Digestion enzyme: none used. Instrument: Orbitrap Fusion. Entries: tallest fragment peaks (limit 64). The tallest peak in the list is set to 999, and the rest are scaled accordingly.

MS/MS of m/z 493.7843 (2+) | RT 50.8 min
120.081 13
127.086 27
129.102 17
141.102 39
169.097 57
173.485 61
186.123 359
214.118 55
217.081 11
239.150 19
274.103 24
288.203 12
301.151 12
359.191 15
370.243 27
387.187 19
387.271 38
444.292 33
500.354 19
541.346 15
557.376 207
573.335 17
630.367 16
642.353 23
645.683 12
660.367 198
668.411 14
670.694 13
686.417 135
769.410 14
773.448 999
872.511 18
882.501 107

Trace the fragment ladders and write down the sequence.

The precursor at m/z 493.7843 with charge 2+ has a neutral mass of 985.554 Da.

y series read C-terminus first; origin at water plus a proton (19.018):
y2 288.203: +269.185 = a gap that may be L/I + R (this step gives no order)
y3 387.271: +99.068 = V
y4 500.354: +113.083 = L/I
y5 557.376: +57.022 = G
y6 686.417: +129.041 = E
y7 773.448: +87.031 = S
y8 872.511: +99.063 = V
Between the last y ion and the whole peptide (MH+): 114.05 = N

From a start of one proton (1.007), the b ions read from the N-terminal end:
b2 214.118: +213.111 = a gap that may be G + R, or N + V (this step gives no order)
b3 301.151: +87.033 = S

Partial sequence: NVSEGLV[269.185 Da]. Leu and Ile weigh the same, so both are written L.

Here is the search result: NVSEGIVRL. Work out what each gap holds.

- RL: calculated 269.185, observed 269.185
The peptide's calculated mass is 985.556 Da.

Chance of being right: 0.99
Peak labels: 186.123 a(2)+, 214.118 b(2)+, 217.081 internal-SE, 274.103 internal-SEG, 288.203 y(2)+, 301.151 b(3)+, 370.243 y(3)-NH3+, 387.187 internal-SEGI, 387.271 y(3)+, 500.354 y(4)+, 557.376 y(5)+, 668.411 y(6)-H2O+, 686.417 y(6)+, 773.448 y(7)+, 872.511 y(8)+